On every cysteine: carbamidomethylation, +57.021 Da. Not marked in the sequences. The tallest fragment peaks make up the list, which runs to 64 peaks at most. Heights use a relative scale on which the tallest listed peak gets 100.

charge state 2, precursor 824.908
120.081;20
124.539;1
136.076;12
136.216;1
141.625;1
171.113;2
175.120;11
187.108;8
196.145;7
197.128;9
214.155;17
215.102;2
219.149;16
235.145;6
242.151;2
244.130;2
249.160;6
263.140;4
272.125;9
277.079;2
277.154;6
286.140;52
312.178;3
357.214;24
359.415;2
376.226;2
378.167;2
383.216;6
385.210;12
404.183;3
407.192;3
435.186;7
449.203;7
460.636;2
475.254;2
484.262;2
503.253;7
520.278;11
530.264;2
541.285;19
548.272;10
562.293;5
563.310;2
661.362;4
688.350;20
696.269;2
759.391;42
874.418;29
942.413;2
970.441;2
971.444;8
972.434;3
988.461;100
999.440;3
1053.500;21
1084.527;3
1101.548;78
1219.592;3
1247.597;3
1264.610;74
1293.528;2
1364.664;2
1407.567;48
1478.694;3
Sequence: LGDVYINDAFGTAHR
Reliability: 99%
Next best: none
PTMs: none
Formula: C73H109N21O23
Explained intensity: 77%
Backbone bonds with an ion: 13 of 14
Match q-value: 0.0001
Order not fixed by the main ion series: L1-G2
Peak identities:
m/z 120.081: imm F
m/z 136.076: imm Y
m/z 171.113: b(2)
m/z 175.120: y(1)
m/z 187.108: int. DV-CO
m/z 215.102: int. DV
m/z 235.145: int. VY-CO
m/z 249.160: int. YI-CO
m/z 263.140: int. VY
m/z 272.125: int. GDV
m/z 277.154: int. YI
m/z 286.140: b(3)
m/z 312.178: y(2)
m/z 357.214: a(4)
m/z 376.226: int. VYI
m/z 378.167: int. DVY
m/z 383.216: y(3)
m/z 385.210: b(4)
m/z 435.186: int. GDVY
m/z 484.262: y(4)
m/z 520.278: a(5)
m/z 530.264: b(5)-H2O
m/z 541.285: y(5)
m/z 548.272: b(5)
m/z 661.362: b(6)
m/z 688.350: y(6)
m/z 759.391: y(7)
m/z 874.418: y(8)
m/z 970.441: y(9)-H2O
m/z 971.444: y(9)-NH3
m/z 988.461: y(9)
m/z 1084.527: y(10)-NH3
m/z 1101.548: y(10)
m/z 1247.597: y(11)-NH3
m/z 1264.610: y(11)
m/z 1478.694: y(13)

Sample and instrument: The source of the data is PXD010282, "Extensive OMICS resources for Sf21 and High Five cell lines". Species in the dataset: Spodoptera frugiperda and Trichoplusia ni. Recorded for this sample: strain: High Five; material: cells; extract: tryptic peptides, high pH reversed-phase prefractionated; method: MaxQuant Andromeda peak list, HCD FTMS. Protein digestion was performed with trypsin. Processing: isotope clusters collapsed and converted to charge 1; other peaks left as measured.